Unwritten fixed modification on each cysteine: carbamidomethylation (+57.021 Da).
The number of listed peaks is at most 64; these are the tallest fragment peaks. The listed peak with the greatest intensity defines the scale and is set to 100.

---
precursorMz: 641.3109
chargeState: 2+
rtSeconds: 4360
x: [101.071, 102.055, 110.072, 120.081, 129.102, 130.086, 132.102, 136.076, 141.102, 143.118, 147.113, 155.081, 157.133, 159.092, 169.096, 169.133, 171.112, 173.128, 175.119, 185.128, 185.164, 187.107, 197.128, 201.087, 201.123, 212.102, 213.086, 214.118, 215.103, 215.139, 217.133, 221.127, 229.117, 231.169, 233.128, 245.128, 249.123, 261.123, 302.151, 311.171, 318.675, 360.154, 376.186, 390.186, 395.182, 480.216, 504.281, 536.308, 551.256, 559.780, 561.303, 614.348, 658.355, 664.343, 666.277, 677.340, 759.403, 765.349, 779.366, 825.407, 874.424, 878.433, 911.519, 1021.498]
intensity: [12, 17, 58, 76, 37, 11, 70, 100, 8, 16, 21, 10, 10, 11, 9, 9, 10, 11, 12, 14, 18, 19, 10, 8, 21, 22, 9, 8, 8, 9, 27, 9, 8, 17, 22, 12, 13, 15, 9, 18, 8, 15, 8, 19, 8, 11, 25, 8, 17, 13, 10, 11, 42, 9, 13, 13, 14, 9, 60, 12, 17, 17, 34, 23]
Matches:
#1 YPFDTPGPPYK (99%)
Error: -0.4 ppm
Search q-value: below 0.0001
Protein: Titin isoform X1 (ttn.2, A0AC58GHF7)
Residues: 12516-12526
Precursor neutral mass: 1280.607 Da
Order not shown by the fragments: P8-Y10
Peak labels: 147.113 -> y1, 504.281 -> y4, 561.303 -> y5, 658.355 -> y6, 759.403 -> y7, 874.424 -> y8, 1021.498 -> y9, 559.780 -> y10++, 261.123 -> b2, 129.102 -> y1-H2O, 130.086 -> y1-NH3, 233.128 -> a2, 360.154 -> internal PFD, 120.081 -> immonium F, 136.076 -> immonium Y

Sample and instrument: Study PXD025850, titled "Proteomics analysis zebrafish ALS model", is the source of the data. The biological material was derived from Danio rerio. Conditions of this sample: material: whole larvae; time: 6 days post fertilization. Proteolytic enzyme: trypsin. Data acquired on Q Exactive.